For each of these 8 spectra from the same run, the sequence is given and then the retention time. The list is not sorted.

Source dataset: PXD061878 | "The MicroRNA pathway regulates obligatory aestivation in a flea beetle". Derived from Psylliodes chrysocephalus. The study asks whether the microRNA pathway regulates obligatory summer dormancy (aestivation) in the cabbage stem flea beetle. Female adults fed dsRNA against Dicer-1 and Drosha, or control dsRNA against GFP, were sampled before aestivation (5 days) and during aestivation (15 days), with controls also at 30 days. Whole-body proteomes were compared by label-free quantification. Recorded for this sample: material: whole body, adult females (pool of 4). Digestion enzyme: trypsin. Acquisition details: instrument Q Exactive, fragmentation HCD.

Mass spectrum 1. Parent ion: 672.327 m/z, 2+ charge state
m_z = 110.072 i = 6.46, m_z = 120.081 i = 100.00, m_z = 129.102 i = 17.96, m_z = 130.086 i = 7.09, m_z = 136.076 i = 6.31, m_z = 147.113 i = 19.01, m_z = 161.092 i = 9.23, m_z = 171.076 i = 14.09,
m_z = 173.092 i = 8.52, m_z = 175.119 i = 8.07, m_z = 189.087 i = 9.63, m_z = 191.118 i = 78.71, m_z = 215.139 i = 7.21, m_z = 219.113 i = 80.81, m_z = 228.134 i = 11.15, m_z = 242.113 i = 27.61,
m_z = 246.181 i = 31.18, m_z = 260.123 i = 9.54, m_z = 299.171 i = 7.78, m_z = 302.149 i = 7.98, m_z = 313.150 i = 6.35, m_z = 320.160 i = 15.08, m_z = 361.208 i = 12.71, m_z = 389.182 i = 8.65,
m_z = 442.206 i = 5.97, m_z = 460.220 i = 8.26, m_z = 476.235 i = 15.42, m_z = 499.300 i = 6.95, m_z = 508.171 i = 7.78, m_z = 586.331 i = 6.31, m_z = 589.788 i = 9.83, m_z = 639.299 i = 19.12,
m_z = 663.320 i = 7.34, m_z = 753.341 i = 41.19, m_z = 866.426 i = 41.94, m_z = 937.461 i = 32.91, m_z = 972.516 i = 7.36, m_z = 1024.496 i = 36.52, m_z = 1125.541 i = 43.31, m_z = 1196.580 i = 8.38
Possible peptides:
* FATSALNYDDVK (0.99)
Interpreted peaks:
m_z = 110.072 i = 6.46 ion = ?, m_z = 120.081 i = 100.00 ion = immonium F, m_z = 129.102 i = 17.96 ion = y1-H2O, m_z = 130.086 i = 7.09 ion = y1-NH3, m_z = 136.076 i = 6.31 ion = immonium Y, m_z = 147.113 i = 19.01 ion = y1, m_z = 161.092 i = 9.23 ion = internal-TS-CO, m_z = 171.076 i = 14.09 ion = internal-TS-H2O,
m_z = 173.092 i = 8.52 ion = internal-AT, m_z = 175.119 i = 8.07 ion = ?, m_z = 189.087 i = 9.63 ion = internal-TS, m_z = 191.118 i = 78.71 ion = a2, m_z = 215.139 i = 7.21 ion = ?, m_z = 219.113 i = 80.81 ion = b2, m_z = 228.134 i = 11.15 ion = internal-LN, m_z = 242.113 i = 27.61 ion = internal-ATS-H2O,
m_z = 246.181 i = 31.18 ion = y2, m_z = 260.123 i = 9.54 ion = internal-ATS, m_z = 299.171 i = 7.78 ion = internal-ALN, m_z = 302.149 i = 7.98 ion = b3-H2O, m_z = 313.150 i = 6.35 ion = ?, m_z = 320.160 i = 15.08 ion = b3, m_z = 361.208 i = 12.71 ion = y3, m_z = 389.182 i = 8.65 ion = b4-H2O,
m_z = 442.206 i = 5.97 ion = ?, m_z = 460.220 i = 8.26 ion = b5-H2O, m_z = 476.235 i = 15.42 ion = y4, m_z = 499.300 i = 6.95 ion = ?, m_z = 508.171 i = 7.78 ion = internal-NYDD, m_z = 586.331 i = 6.31 ion = ?, m_z = 589.788 i = 9.83 ion = y11-H2O++, m_z = 639.299 i = 19.12 ion = y5,
m_z = 663.320 i = 7.34 ion = precursor-H2O++, m_z = 753.341 i = 41.19 ion = y6, m_z = 866.426 i = 41.94 ion = y7, m_z = 937.461 i = 32.91 ion = y8, m_z = 972.516 i = 7.36 ion = ?, m_z = 1024.496 i = 36.52 ion = y9, m_z = 1125.541 i = 43.31 ion = y10, m_z = 1196.580 i = 8.38 ion = y11
Recorded at 34.9 min

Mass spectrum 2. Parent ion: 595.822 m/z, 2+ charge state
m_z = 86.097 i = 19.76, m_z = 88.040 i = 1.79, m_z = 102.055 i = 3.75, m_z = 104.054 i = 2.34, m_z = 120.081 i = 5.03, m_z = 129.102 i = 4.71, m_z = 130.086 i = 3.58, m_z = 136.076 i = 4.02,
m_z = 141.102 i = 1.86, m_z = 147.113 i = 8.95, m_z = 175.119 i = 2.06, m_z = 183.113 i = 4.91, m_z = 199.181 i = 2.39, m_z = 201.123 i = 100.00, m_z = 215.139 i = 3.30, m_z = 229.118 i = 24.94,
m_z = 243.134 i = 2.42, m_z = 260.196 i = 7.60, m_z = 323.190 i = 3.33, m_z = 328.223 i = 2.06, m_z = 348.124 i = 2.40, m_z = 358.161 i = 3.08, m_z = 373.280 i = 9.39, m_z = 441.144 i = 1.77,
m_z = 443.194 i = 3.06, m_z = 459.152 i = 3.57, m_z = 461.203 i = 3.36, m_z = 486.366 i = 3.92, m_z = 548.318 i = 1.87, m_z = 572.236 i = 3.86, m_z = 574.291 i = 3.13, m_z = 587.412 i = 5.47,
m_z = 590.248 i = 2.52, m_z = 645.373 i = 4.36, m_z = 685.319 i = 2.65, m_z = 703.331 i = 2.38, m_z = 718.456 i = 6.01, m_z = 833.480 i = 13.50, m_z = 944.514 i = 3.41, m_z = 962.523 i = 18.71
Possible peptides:
* DLEDMTILIK (0.99)
Interpreted peaks:
m_z = 86.097 i = 19.76 ion = immonium L/I, m_z = 88.040 i = 1.79 ion = a1, m_z = 102.055 i = 3.75 ion = immonium E, m_z = 104.054 i = 2.34 ion = immonium M, m_z = 120.081 i = 5.03 ion = ?, m_z = 129.102 i = 4.71 ion = y1-H2O, m_z = 130.086 i = 3.58 ion = y1-NH3, m_z = 136.076 i = 4.02 ion = ?,
m_z = 141.102 i = 1.86 ion = ?, m_z = 147.113 i = 8.95 ion = y1, m_z = 175.119 i = 2.06 ion = ?, m_z = 183.113 i = 4.91 ion = ?, m_z = 199.181 i = 2.39 ion = ?, m_z = 201.123 i = 100.00 ion = a2, m_z = 215.139 i = 3.30 ion = internal-TI, m_z = 229.118 i = 24.94 ion = b2,
m_z = 243.134 i = 2.42 ion = internal-LE, m_z = 260.196 i = 7.60 ion = y2, m_z = 323.190 i = 3.33 ion = ?, m_z = 328.223 i = 2.06 ion = internal-TIL, m_z = 348.124 i = 2.40 ion = internal-DMT, m_z = 358.161 i = 3.08 ion = b3, m_z = 373.280 i = 9.39 ion = y3, m_z = 441.144 i = 1.77 ion = ?,
m_z = 443.194 i = 3.06 ion = ?, m_z = 459.152 i = 3.57 ion = ?, m_z = 461.203 i = 3.36 ion = internal-DMTI, m_z = 486.366 i = 3.92 ion = y4, m_z = 548.318 i = 1.87 ion = ?, m_z = 572.236 i = 3.86 ion = ?, m_z = 574.291 i = 3.13 ion = ?, m_z = 587.412 i = 5.47 ion = y5,
m_z = 590.248 i = 2.52 ion = ?, m_z = 645.373 i = 4.36 ion = ?, m_z = 685.319 i = 2.65 ion = ?, m_z = 703.331 i = 2.38 ion = ?, m_z = 718.456 i = 6.01 ion = y6, m_z = 833.480 i = 13.50 ion = y7, m_z = 944.514 i = 3.41 ion = y8-H2O, m_z = 962.523 i = 18.71 ion = y8
Recorded at 71.1 min

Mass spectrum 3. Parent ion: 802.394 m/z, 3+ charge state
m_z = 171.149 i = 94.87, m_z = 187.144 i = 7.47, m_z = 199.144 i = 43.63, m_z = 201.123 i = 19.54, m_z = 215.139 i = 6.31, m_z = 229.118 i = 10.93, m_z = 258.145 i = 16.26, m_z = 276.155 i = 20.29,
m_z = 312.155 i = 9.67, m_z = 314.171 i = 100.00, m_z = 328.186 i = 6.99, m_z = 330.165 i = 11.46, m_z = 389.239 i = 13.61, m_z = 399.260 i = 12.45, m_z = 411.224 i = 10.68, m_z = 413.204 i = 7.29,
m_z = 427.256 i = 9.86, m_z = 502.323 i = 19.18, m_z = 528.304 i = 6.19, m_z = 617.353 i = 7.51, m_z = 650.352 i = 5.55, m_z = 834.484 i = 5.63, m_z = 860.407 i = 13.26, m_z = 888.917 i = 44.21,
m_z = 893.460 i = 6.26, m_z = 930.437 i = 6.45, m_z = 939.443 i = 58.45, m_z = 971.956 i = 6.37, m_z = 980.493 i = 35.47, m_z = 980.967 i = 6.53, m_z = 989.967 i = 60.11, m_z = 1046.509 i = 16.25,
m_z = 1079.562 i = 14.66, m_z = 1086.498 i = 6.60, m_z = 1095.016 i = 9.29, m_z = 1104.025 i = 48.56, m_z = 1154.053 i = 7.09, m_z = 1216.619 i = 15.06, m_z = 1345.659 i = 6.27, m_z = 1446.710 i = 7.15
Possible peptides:
* VVDLTTGGSETEHVSFEDLLEK (0.99)
Interpreted peaks:
m_z = 171.149 i = 94.87 ion = a2, m_z = 187.144 i = 7.47 ion = internal-LT-CO, m_z = 199.144 i = 43.63 ion = b2, m_z = 201.123 i = 19.54 ion = internal-DL-CO, m_z = 215.139 i = 6.31 ion = internal-LT, m_z = 229.118 i = 10.93 ion = internal-DL, m_z = 258.145 i = 16.26 ion = y2-H2O, m_z = 276.155 i = 20.29 ion = y2,
m_z = 312.155 i = 9.67 ion = internal-DLT-H2O, m_z = 314.171 i = 100.00 ion = b3, m_z = 328.186 i = 6.99 ion = internal-VDL, m_z = 330.165 i = 11.46 ion = internal-DLT, m_z = 389.239 i = 13.61 ion = y3, m_z = 399.260 i = 12.45 ion = a4, m_z = 411.224 i = 10.68 ion = ?, m_z = 413.204 i = 7.29 ion = ?,
m_z = 427.256 i = 9.86 ion = b4, m_z = 502.323 i = 19.18 ion = y4, m_z = 528.304 i = 6.19 ion = b5, m_z = 617.353 i = 7.51 ion = y5, m_z = 650.352 i = 5.55 ion = ?, m_z = 834.484 i = 5.63 ion = ?, m_z = 860.407 i = 13.26 ion = y15++, m_z = 888.917 i = 44.21 ion = y16++,
m_z = 893.460 i = 6.26 ion = y7, m_z = 930.437 i = 6.45 ion = y17-H2O++, m_z = 939.443 i = 58.45 ion = y17++, m_z = 971.956 i = 6.37 ion = ?, m_z = 980.493 i = 35.47 ion = y8, m_z = 980.967 i = 6.53 ion = y18-H2O++, m_z = 989.967 i = 60.11 ion = y18++, m_z = 1046.509 i = 16.25 ion = y19++,
m_z = 1079.562 i = 14.66 ion = y9, m_z = 1086.498 i = 6.60 ion = ?, m_z = 1095.016 i = 9.29 ion = y20-H2O++, m_z = 1104.025 i = 48.56 ion = y20++, m_z = 1154.053 i = 7.09 ion = ?, m_z = 1216.619 i = 15.06 ion = y10, m_z = 1345.659 i = 6.27 ion = y11, m_z = 1446.710 i = 7.15 ion = y12
Recorded at 61.3 min

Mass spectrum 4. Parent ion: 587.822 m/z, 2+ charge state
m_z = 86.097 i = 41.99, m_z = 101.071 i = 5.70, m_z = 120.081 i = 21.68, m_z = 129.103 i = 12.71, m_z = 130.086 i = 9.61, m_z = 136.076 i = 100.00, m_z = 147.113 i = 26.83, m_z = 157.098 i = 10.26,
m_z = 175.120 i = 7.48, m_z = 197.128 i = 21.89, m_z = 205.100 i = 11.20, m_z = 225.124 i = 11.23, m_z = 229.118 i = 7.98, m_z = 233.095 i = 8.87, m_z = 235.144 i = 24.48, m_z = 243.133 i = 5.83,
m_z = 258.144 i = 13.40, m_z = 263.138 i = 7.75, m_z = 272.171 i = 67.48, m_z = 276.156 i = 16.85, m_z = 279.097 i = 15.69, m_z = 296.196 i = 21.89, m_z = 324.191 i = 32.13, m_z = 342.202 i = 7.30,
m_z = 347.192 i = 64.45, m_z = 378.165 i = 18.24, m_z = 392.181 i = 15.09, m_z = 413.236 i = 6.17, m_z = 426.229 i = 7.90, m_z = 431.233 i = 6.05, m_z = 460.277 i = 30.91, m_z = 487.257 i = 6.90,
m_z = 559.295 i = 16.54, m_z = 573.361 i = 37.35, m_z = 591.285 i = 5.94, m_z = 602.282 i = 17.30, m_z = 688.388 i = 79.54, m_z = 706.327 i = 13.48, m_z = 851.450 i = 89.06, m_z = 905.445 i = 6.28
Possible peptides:
* (-17.03)-QLVYDLIAEK (0.99)
Interpreted peaks:
m_z = 86.097 i = 41.99 ion = immonium L/I, m_z = 101.071 i = 5.70 ion = immonium Q, m_z = 120.081 i = 21.68 ion = ?, m_z = 129.103 i = 12.71 ion = y1-H2O, m_z = 130.086 i = 9.61 ion = y1-NH3, m_z = 136.076 i = 100.00 ion = immonium Y, m_z = 147.113 i = 26.83 ion = y1, m_z = 157.098 i = 10.26 ion = ?,
m_z = 175.120 i = 7.48 ion = ?, m_z = 197.128 i = 21.89 ion = a2, m_z = 205.100 i = 11.20 ion = ?, m_z = 225.124 i = 11.23 ion = b2, m_z = 229.118 i = 7.98 ion = internal-DL, m_z = 233.095 i = 8.87 ion = ?, m_z = 235.144 i = 24.48 ion = internal-VY-CO, m_z = 243.133 i = 5.83 ion = ?,
m_z = 258.144 i = 13.40 ion = y2-H2O, m_z = 263.138 i = 7.75 ion = internal-VY, m_z = 272.171 i = 67.48 ion = ?, m_z = 276.156 i = 16.85 ion = y2, m_z = 279.097 i = 15.69 ion = internal-YD, m_z = 296.196 i = 21.89 ion = a3, m_z = 324.191 i = 32.13 ion = b3, m_z = 342.202 i = 7.30 ion = internal-DLI,
m_z = 347.192 i = 64.45 ion = y3, m_z = 378.165 i = 18.24 ion = internal-VYD, m_z = 392.181 i = 15.09 ion = internal-YDL, m_z = 413.236 i = 6.17 ion = ?, m_z = 426.229 i = 7.90 ion = y7++, m_z = 431.233 i = 6.05 ion = ?, m_z = 460.277 i = 30.91 ion = y4, m_z = 487.257 i = 6.90 ion = b4,
m_z = 559.295 i = 16.54 ion = ?, m_z = 573.361 i = 37.35 ion = y5, m_z = 591.285 i = 5.94 ion = ?, m_z = 602.282 i = 17.30 ion = b5, m_z = 688.388 i = 79.54 ion = y6, m_z = 706.327 i = 13.48 ion = ?, m_z = 851.450 i = 89.06 ion = y7, m_z = 905.445 i = 6.28 ion = ?
Recorded at 80.1 min

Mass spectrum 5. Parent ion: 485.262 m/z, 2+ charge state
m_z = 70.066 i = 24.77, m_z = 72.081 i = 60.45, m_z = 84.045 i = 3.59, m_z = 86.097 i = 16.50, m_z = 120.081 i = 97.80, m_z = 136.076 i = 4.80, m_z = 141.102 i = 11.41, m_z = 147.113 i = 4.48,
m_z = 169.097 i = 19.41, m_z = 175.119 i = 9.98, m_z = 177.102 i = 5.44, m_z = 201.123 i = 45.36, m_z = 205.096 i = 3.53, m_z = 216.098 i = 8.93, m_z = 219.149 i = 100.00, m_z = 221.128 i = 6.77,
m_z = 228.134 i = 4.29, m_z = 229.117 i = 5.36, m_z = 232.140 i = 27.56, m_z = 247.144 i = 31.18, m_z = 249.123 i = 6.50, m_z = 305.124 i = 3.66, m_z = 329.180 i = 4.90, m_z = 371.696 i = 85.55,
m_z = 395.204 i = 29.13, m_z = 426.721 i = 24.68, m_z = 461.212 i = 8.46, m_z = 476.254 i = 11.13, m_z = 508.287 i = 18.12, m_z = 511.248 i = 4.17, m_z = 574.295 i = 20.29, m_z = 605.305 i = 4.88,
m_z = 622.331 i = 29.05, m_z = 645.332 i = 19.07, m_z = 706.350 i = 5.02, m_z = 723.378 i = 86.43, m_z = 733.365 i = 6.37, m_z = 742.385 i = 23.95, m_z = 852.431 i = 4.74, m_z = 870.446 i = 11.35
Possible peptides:
* VFTNLYGR (0.99)
Interpreted peaks:
m_z = 70.066 i = 24.77 ion = ?, m_z = 72.081 i = 60.45 ion = immonium V, m_z = 84.045 i = 3.59 ion = ?, m_z = 86.097 i = 16.50 ion = immonium L/I, m_z = 120.081 i = 97.80 ion = immonium F, m_z = 136.076 i = 4.80 ion = immonium Y, m_z = 141.102 i = 11.41 ion = ?, m_z = 147.113 i = 4.48 ion = ?,
m_z = 169.097 i = 19.41 ion = ?, m_z = 175.119 i = 9.98 ion = y1, m_z = 177.102 i = 5.44 ion = ?, m_z = 201.123 i = 45.36 ion = ?, m_z = 205.096 i = 3.53 ion = ?, m_z = 216.098 i = 8.93 ion = internal-TN, m_z = 219.149 i = 100.00 ion = a2, m_z = 221.128 i = 6.77 ion = internal-FT-CO,
m_z = 228.134 i = 4.29 ion = internal-NL, m_z = 229.117 i = 5.36 ion = ?, m_z = 232.140 i = 27.56 ion = y2, m_z = 247.144 i = 31.18 ion = b2, m_z = 249.123 i = 6.50 ion = internal-FT, m_z = 305.124 i = 3.66 ion = ?, m_z = 329.180 i = 4.90 ion = internal-TNL, m_z = 371.696 i = 85.55 ion = ?,
m_z = 395.204 i = 29.13 ion = y3, m_z = 426.721 i = 24.68 ion = y7-H2O++, m_z = 461.212 i = 8.46 ion = ?, m_z = 476.254 i = 11.13 ion = precursor-H2O++, m_z = 508.287 i = 18.12 ion = y4, m_z = 511.248 i = 4.17 ion = ?, m_z = 574.295 i = 20.29 ion = ?, m_z = 605.305 i = 4.88 ion = y5-NH3,
m_z = 622.331 i = 29.05 ion = y5, m_z = 645.332 i = 19.07 ion = ?, m_z = 706.350 i = 5.02 ion = y6-NH3, m_z = 723.378 i = 86.43 ion = y6, m_z = 733.365 i = 6.37 ion = ?, m_z = 742.385 i = 23.95 ion = ?, m_z = 852.431 i = 4.74 ion = y7-H2O, m_z = 870.446 i = 11.35 ion = y7
Recorded at 29.7 min

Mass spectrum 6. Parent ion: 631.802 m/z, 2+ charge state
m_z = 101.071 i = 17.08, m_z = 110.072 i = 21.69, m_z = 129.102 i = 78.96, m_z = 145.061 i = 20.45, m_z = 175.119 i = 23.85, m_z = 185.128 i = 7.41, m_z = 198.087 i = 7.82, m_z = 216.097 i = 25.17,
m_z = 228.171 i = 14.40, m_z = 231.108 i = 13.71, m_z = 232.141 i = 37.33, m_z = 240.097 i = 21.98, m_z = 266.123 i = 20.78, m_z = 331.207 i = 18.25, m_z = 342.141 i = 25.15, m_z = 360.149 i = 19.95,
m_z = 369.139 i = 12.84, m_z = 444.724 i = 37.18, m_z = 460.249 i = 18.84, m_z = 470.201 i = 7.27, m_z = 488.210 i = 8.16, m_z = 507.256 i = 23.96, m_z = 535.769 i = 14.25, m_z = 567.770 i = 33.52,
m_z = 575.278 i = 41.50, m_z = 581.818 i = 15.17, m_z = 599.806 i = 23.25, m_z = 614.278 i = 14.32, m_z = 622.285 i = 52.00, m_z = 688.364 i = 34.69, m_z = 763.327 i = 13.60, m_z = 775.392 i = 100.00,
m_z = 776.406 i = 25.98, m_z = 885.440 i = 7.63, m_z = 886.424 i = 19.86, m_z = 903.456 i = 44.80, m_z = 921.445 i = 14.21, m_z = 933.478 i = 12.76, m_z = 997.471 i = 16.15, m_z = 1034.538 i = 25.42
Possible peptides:
* SGSQQSLDEVGR (0.99)
Interpreted peaks:
m_z = 101.071 i = 17.08 ion = immonium Q, m_z = 110.072 i = 21.69 ion = ?, m_z = 129.102 i = 78.96 ion = ?, m_z = 145.061 i = 20.45 ion = b2, m_z = 175.119 i = 23.85 ion = y1, m_z = 185.128 i = 7.41 ion = ?, m_z = 198.087 i = 7.82 ion = internal-SQ-H2O, m_z = 216.097 i = 25.17 ion = internal-SQ,
m_z = 228.171 i = 14.40 ion = ?, m_z = 231.108 i = 13.71 ion = ?, m_z = 232.141 i = 37.33 ion = y2, m_z = 240.097 i = 21.98 ion = ?, m_z = 266.123 i = 20.78 ion = ?, m_z = 331.207 i = 18.25 ion = y3, m_z = 342.141 i = 25.15 ion = b4-H2O, m_z = 360.149 i = 19.95 ion = b4,
m_z = 369.139 i = 12.84 ion = ?, m_z = 444.724 i = 37.18 ion = ?, m_z = 460.249 i = 18.84 ion = y4, m_z = 470.201 i = 7.27 ion = b5-H2O, m_z = 488.210 i = 8.16 ion = b5, m_z = 507.256 i = 23.96 ion = y9-H2O++, m_z = 535.769 i = 14.25 ion = ?, m_z = 567.770 i = 33.52 ion = ?,
m_z = 575.278 i = 41.50 ion = y5, m_z = 581.818 i = 15.17 ion = ?, m_z = 599.806 i = 23.25 ion = ?, m_z = 614.278 i = 14.32 ion = ?, m_z = 622.285 i = 52.00 ion = ?, m_z = 688.364 i = 34.69 ion = y6, m_z = 763.327 i = 13.60 ion = ?, m_z = 775.392 i = 100.00 ion = y7,
m_z = 776.406 i = 25.98 ion = ?, m_z = 885.440 i = 7.63 ion = y8-H2O, m_z = 886.424 i = 19.86 ion = y8-NH3, m_z = 903.456 i = 44.80 ion = y8, m_z = 921.445 i = 14.21 ion = ?, m_z = 933.478 i = 12.76 ion = ?, m_z = 997.471 i = 16.15 ion = ?, m_z = 1034.538 i = 25.42 ion = ?
Recorded at 17.5 min

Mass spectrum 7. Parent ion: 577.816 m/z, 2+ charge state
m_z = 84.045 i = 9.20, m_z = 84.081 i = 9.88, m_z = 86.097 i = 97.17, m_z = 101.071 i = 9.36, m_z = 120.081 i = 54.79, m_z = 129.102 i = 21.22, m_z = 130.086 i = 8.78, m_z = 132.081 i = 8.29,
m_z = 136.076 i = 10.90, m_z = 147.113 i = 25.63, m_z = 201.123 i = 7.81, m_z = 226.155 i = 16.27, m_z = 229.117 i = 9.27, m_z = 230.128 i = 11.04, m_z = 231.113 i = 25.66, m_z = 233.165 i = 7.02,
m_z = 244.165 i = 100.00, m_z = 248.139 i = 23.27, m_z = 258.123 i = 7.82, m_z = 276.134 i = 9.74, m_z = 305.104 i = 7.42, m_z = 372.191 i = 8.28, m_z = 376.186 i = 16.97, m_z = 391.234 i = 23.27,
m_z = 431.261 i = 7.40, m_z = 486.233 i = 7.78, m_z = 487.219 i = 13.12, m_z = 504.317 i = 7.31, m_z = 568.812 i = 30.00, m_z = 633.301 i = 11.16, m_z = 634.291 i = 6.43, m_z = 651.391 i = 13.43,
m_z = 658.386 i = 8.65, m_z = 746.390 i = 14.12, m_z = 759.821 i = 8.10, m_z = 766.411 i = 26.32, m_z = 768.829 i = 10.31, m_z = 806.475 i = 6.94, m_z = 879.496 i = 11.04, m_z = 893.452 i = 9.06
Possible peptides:
* QFLDFLFPK (0.99)
Interpreted peaks:
m_z = 84.045 i = 9.20 ion = immonium Q-NH3, m_z = 84.081 i = 9.88 ion = immonium K-NH3, m_z = 86.097 i = 97.17 ion = immonium L/I, m_z = 101.071 i = 9.36 ion = a1, m_z = 120.081 i = 54.79 ion = immonium F, m_z = 129.102 i = 21.22 ion = y1-H2O, m_z = 130.086 i = 8.78 ion = y1-NH3, m_z = 132.081 i = 8.29 ion = ?,
m_z = 136.076 i = 10.90 ion = ?, m_z = 147.113 i = 25.63 ion = y1, m_z = 201.123 i = 7.81 ion = internal-LD-CO, m_z = 226.155 i = 16.27 ion = y2-H2O, m_z = 229.117 i = 9.27 ion = internal-LD, m_z = 230.128 i = 11.04 ion = ?, m_z = 231.113 i = 25.66 ion = ?, m_z = 233.165 i = 7.02 ion = ?,
m_z = 244.165 i = 100.00 ion = y2, m_z = 248.139 i = 23.27 ion = a2, m_z = 258.123 i = 7.82 ion = b2-H2O, m_z = 276.134 i = 9.74 ion = b2, m_z = 305.104 i = 7.42 ion = ?, m_z = 372.191 i = 8.28 ion = b3-NH3, m_z = 376.186 i = 16.97 ion = internal-FLD, m_z = 391.234 i = 23.27 ion = y3,
m_z = 431.261 i = 7.40 ion = ?, m_z = 486.233 i = 7.78 ion = b4-H2O, m_z = 487.219 i = 13.12 ion = b4-NH3, m_z = 504.317 i = 7.31 ion = y4, m_z = 568.812 i = 30.00 ion = precursor-H2O++, m_z = 633.301 i = 11.16 ion = b5-H2O, m_z = 634.291 i = 6.43 ion = b5-NH3, m_z = 651.391 i = 13.43 ion = y5,
m_z = 658.386 i = 8.65 ion = ?, m_z = 746.390 i = 14.12 ion = b6-H2O, m_z = 759.821 i = 8.10 ion = ?, m_z = 766.411 i = 26.32 ion = y6, m_z = 768.829 i = 10.31 ion = ?, m_z = 806.475 i = 6.94 ion = ?, m_z = 879.496 i = 11.04 ion = y7, m_z = 893.452 i = 9.06 ion = b7-H2O
Recorded at 79.2 min

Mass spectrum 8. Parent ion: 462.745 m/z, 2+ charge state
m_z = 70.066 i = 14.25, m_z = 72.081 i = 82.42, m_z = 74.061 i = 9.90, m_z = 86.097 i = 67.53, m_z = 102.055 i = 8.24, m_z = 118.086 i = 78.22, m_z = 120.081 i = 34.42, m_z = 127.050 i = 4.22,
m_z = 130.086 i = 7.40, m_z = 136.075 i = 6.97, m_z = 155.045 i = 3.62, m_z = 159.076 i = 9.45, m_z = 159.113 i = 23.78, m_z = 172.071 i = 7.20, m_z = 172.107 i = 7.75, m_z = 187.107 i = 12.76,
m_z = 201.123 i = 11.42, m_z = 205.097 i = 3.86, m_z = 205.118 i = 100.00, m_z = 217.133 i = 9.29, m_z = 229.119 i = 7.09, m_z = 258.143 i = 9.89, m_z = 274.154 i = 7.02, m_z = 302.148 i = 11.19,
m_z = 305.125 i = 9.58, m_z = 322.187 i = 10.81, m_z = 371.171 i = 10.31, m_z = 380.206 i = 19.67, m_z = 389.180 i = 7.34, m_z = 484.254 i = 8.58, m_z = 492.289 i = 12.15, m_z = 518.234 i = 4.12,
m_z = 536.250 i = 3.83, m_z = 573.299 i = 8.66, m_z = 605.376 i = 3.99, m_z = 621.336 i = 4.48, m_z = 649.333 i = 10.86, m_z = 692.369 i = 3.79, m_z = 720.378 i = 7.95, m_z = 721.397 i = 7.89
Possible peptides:
* FPGFSLASV (0.98)
Interpreted peaks:
m_z = 70.066 i = 14.25 ion = immonium P, m_z = 72.081 i = 82.42 ion = immonium V, m_z = 74.061 i = 9.90 ion = ?, m_z = 86.097 i = 67.53 ion = immonium L/I, m_z = 102.055 i = 8.24 ion = ?, m_z = 118.086 i = 78.22 ion = y1, m_z = 120.081 i = 34.42 ion = immonium F, m_z = 127.050 i = 4.22 ion = ?,
m_z = 130.086 i = 7.40 ion = ?, m_z = 136.075 i = 6.97 ion = ?, m_z = 155.045 i = 3.62 ion = ?, m_z = 159.076 i = 9.45 ion = internal-AS, m_z = 159.113 i = 23.78 ion = ?, m_z = 172.071 i = 7.20 ion = ?, m_z = 172.107 i = 7.75 ion = ?, m_z = 187.107 i = 12.76 ion = y2-H2O,
m_z = 201.123 i = 11.42 ion = internal-SL, m_z = 205.097 i = 3.86 ion = internal-GF, m_z = 205.118 i = 100.00 ion = y2, m_z = 217.133 i = 9.29 ion = a2, m_z = 229.119 i = 7.09 ion = ?, m_z = 258.143 i = 9.89 ion = y3-H2O, m_z = 274.154 i = 7.02 ion = a3, m_z = 302.148 i = 11.19 ion = b3,
m_z = 305.125 i = 9.58 ion = ?, m_z = 322.187 i = 10.81 ion = ?, m_z = 371.171 i = 10.31 ion = ?, m_z = 380.206 i = 19.67 ion = ?, m_z = 389.180 i = 7.34 ion = internal-PGFS, m_z = 484.254 i = 8.58 ion = ?, m_z = 492.289 i = 12.15 ion = ?, m_z = 518.234 i = 4.12 ion = b5-H2O,
m_z = 536.250 i = 3.83 ion = b5, m_z = 573.299 i = 8.66 ion = internal-PGFSLA, m_z = 605.376 i = 3.99 ion = ?, m_z = 621.336 i = 4.48 ion = a6, m_z = 649.333 i = 10.86 ion = b6, m_z = 692.369 i = 3.79 ion = ?, m_z = 720.378 i = 7.95 ion = b7, m_z = 721.397 i = 7.89 ion = ?
Recorded at 76.7 min